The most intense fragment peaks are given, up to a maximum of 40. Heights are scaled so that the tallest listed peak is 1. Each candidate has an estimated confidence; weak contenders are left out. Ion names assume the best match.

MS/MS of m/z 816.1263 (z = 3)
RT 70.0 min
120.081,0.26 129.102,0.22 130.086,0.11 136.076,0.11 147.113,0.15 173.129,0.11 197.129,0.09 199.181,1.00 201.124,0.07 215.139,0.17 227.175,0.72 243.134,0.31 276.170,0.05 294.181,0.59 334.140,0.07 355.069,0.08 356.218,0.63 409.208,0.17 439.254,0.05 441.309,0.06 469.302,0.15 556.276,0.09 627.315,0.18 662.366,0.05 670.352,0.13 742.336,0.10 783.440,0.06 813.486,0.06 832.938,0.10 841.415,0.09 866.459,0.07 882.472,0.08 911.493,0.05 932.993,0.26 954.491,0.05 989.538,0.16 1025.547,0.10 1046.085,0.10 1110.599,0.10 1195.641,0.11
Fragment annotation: 147.113 y1; 294.181 y2; 409.208 y3; 556.276 y4; 627.315 y5; 742.336 y6; 841.415 y7; 954.491 y8; 1195.641 y11; 832.938 y15^2+; 882.472 y16^2+; 932.993 y17^2+; 989.538 y18^2+; 1046.085 y19^2+; 1110.599 y20^2+; 227.175 b2; 356.218 b3; 469.302 b4; 129.102 y1-18; 130.086 y1-17; 276.170 y2-18; 199.181 a2; 441.309 a4; 173.129 int. TV-28; 197.129 int. LT-18; 201.124 int. TV; 215.139 int. LT; 243.134 int. LE; 334.140 int. DAF; 120.081 Imm-F
Putative IDs:
- ILELLTVTRPN(+0.98)AVALVDAFDFK, probability 0.95
Chemical formula: C114H184N26O33 | Calculated monoisotopic mass: 2445.3519 Da | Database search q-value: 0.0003 | Residues the ladder does not order: T8-N11, A12-A14

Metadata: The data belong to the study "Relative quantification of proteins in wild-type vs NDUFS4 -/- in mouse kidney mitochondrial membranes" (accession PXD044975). The sample was taken from Mus musculus. Sample details: material: kidney mitochondrial membranes; genotype: wild type; health: healthy; time: age 4-5 weeks. Protease used: trypsin. The fragmentation method was HCD, and the measurements were made on Q Exactive HF.